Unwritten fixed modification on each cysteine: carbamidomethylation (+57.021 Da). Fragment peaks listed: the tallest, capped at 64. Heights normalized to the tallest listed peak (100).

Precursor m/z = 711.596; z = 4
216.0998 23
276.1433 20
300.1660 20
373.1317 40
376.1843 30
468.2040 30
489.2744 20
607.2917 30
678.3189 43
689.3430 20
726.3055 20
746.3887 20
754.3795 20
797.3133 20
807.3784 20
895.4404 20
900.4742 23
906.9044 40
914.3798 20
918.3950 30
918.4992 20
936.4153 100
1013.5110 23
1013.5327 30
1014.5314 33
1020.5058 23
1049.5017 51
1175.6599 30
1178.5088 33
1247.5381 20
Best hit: AVNTTLNGGEQWM[Oxidation]HEGAIATGTVINDK (0.60)
Neutral mass: 2842.355 Da
Peak identities: {"376.1843": "y3", "489.2744": "y4", "918.4992": "y9", "906.9044": "b17(2+)", "1049.5017": "b20(2+)", "900.4742": "y9-18", "1014.5314": "y10-17", "754.3795": "b8-17"}

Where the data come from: The specimen is from Escherichia coli. Experimental condition: extract: phosphopeptide enrichment. For digestion, trypsin was used. The mass spectrometer was TripleTOF 5600.